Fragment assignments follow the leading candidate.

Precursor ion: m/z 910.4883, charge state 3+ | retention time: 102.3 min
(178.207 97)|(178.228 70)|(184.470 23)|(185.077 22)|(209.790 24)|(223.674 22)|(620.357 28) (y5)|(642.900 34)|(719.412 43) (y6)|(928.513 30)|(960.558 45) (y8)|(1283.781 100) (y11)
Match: STSLSK(gg)ASPESQEPLIQLVQAFVR
Probability correct: 0.60
Precursor neutral mass: 2728.443 Da

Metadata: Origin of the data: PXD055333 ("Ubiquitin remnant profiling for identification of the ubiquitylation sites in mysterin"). The sample was taken from Homo sapiens. Conditions of this sample: strain: HEK293T; material: cells; genotype: mysterin RZ finger mutant (H4509A) overexpression; extract: K-ε-GG ubiquitin remnant peptide enrichment. Protease for the digest: trypsin. Spectra were acquired by HCD fragmentation; the instrument was Orbitrap Fusion Lumos.